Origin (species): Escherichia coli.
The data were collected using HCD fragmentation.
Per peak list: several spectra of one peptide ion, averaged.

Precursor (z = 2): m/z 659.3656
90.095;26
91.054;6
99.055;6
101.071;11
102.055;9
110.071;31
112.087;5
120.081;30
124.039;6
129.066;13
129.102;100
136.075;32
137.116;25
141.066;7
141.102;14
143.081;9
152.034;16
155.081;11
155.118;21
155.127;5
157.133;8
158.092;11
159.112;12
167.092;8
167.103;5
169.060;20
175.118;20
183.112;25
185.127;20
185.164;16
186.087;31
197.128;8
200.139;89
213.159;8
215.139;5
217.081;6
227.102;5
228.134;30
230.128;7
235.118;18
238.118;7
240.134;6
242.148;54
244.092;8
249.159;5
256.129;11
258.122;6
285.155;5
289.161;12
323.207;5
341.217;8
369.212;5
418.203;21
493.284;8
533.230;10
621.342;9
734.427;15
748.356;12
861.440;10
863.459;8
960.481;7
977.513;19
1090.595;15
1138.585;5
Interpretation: NILNELQK(+8)DGR(+10) - almost certain
Mods: a heavy SILAC label on K8 and a heavy SILAC label on R11 | Molecular formula: C42[13C]12H94N12[15N]6O19 | Explained intensity: 30% | Source protein: Leucine-responsive regulatory protein (lrp, P0ACJ0) | Protein positions: 18-28
Peak identities:
90.095;26 "?"
91.054;6 "?"
99.055;6 "?"
101.071;11 "imm Q"
102.055;9 "imm E"
110.071;31 "?"
112.087;5 "?"
120.081;30 "?"
124.039;6 "?"
129.066;13 "?"
129.102;100 "?"
136.075;32 "?"
137.116;25 "?"
141.066;7 "?"
141.102;14 "?"
143.081;9 "?"
152.034;16 "?"
155.081;11 "?"
155.118;21 "?"
155.127;5 "?"
157.133;8 "?"
158.092;11 "?"
159.112;12 "?"
167.092;8 "?"
167.103;5 "?"
169.060;20 "?"
175.118;20 "?"
183.112;25 "?"
185.127;20 "y1"
185.164;16 "?"
186.087;31 "?"
197.128;8 "?"
200.139;89 "a2"
213.159;8 "?"
215.139;5 "?"
217.081;6 "?"
227.102;5 "?"
228.134;30 "b2"
230.128;7 "?"
235.118;18 "?"
238.118;7 "?"
240.134;6 "?"
242.148;54 "y2"
244.092;8 "?"
249.159;5 "?"
256.129;11 "?"
258.122;6 "?"
285.155;5 "?"
289.161;12 "?"
323.207;5 "b3-H2O"
341.217;8 "b3"
369.212;5 "?"
418.203;21 "?"
493.284;8 "y4"
533.230;10 "?"
621.342;9 "y5"
734.427;15 "y6"
748.356;12 "?"
861.440;10 "?"
863.459;8 "?"
960.481;7 "y8-NH3"
977.513;19 "y8"
1090.595;15 "y9"
1138.585;5 "?"